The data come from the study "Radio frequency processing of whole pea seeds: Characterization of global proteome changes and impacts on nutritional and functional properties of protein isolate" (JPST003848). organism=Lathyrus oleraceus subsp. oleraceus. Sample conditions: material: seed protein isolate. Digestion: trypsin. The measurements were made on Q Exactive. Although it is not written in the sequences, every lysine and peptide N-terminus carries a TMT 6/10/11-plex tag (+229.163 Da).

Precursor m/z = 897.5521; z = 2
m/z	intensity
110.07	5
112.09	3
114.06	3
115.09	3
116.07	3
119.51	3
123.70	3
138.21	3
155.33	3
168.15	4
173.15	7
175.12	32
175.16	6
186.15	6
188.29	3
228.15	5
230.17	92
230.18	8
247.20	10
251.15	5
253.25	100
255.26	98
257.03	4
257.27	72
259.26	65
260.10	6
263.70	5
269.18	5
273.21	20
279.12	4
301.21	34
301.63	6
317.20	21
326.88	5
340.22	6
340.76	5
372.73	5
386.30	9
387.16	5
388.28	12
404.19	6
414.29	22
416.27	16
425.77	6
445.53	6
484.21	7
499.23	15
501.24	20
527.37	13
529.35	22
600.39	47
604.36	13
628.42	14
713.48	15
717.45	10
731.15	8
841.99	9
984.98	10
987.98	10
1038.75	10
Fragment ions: 110.07 is imm. H; 230.17 is intact tag; 317.20 is b1; 388.28 is a2; 416.27 is b2; 425.77 is b6(2+); 529.35 is b3; 600.39 is b4; 604.36 is y3; 713.48 is b5; 717.45 is y4
Interpretation: SVIALHNLINNK (confidence 99%)
Formula: C75[13C]8H142N20[15N]2O21
Precursor mass error: -1.8 ppm
Matched intensity: 26%
Residues whose order the peaks leave open: N7-L8, N10-K12